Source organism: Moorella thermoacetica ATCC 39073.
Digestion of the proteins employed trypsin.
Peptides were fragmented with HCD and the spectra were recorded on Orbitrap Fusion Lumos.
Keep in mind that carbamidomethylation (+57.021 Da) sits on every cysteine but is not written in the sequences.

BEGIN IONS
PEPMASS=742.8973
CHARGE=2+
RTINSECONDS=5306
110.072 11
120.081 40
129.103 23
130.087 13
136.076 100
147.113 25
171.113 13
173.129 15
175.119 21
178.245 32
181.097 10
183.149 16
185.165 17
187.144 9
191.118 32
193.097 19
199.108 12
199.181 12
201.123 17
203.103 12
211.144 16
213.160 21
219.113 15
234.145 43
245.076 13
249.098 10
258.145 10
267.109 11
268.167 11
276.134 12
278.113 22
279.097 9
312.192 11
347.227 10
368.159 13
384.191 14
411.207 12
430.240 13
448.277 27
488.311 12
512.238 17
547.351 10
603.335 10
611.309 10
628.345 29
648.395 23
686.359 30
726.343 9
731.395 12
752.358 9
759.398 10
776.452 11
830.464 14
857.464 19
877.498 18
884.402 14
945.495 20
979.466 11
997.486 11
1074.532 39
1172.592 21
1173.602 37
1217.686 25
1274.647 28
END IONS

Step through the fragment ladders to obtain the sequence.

The precursor is at m/z 742.8973, its charge is 2+, and its neutral mass is 1483.780 Da.

In the y series, reading runs from the C-terminus and begins at water plus a proton (19.018):
y1 147.113: +128.095 = K
y(n) 488.311: +341.198 = a gap that this step does not resolve
y(n) 603.335: +115.024 = D
y(n) 731.395: +128.060 = Q
y(n) 830.464: +99.069 = V
y(n) 945.495: +115.031 = D
y(n) 1074.532: +129.037 = E
y(n) 1173.602: +99.070 = V
y(n) 1274.647: +101.045 = T
From the final y ion to the whole peptide (MH+): 210.14 = perhaps L/I + P (order unknown)

b fragments, read from the N-terminus, starting with one proton (1.007):
b2 211.144: +210.137 = perhaps L/I + P (order unknown)
b3 312.192: +101.048 = T
b(n) 997.486: +685.294 = a gap that this step does not resolve

Together the steps give [210.137]TVEDVQD[341.198]K, with each open stretch written as its mass.

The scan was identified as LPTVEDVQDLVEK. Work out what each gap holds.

210.137: LP, 210.137 by calculation
341.198: LVE, 341.195 by calculation
Its calculated mass is 1483.777 Da, and the precursor gives 1483.780.

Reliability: 0.99
Fragment matches:
y1	147.113
y4	488.311
y5	603.335
y6	731.395
y7	830.464
y8	945.495
y9	1074.532
y10	1173.602
y11	1274.647
y12²⁺	686.359
b2	211.144
b3	312.192
b9	997.486
y1-H2O	129.103
y1-NH3	130.087
y2-H2O	258.145
b9-H2O	979.466
a2	183.149